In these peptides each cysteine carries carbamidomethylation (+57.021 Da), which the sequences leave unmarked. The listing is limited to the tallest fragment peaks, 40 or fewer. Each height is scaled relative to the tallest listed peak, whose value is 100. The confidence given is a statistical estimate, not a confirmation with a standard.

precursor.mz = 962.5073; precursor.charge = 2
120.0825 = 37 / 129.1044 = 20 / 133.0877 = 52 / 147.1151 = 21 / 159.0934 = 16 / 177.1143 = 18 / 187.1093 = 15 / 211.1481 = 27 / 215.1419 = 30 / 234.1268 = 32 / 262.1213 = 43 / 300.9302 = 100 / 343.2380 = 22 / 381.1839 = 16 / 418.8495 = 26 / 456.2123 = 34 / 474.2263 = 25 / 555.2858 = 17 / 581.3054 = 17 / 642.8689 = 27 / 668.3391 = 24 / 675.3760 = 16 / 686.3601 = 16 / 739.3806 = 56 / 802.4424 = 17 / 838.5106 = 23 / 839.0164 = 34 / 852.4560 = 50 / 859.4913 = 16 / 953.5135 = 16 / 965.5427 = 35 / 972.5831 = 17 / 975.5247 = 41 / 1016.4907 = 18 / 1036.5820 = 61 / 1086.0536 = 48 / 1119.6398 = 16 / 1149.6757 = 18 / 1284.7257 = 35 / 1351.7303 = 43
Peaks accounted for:
* 147.1151 = y1 +K
* 381.1839 = y3 +M[+15.9949]S
* 581.3054 = y5 +SI
* 668.3391 = y6 +S
* 739.3806 = y7 +A
* 852.4560 = y8 +I
* 965.5427 = y9 +L
* 1036.5820 = y10 +A
* 1149.6757 = y11 +I
* 1351.7303 = y13 +DS
* 474.2263 = b5
* 129.1044 = y1-H2O
* 675.3760 = y7-CH4SO
* 972.5831 = y10-CH4SO
* 456.2123 = b5-H2O
* 555.2858 = b6-H2O
* 187.1093 = a2
* 953.5135 = parent-H2O(2+)
Candidates, best first:
1. DVTGTVDSIALIASSIM[+15.9949]SK: 90%
Modified residues: oxidation on M17 | Precursor error: +6.7 ppm | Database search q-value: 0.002 | Order not shown by the fragments: D1-T5, D7-S8, S15-I16, M17-S18

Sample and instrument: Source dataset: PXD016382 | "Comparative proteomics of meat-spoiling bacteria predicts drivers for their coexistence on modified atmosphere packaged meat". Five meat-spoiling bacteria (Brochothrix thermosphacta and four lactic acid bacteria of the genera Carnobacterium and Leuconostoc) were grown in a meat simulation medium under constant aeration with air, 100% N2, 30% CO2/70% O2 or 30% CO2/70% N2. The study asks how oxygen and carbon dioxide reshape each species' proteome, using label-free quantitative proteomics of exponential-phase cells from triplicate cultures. The sample: material: bacterial cells; medium: meat simulation medium; time: exponential growth phase. Protease used: trypsin. Run on Q Exactive HF-X, fragmented with HCD.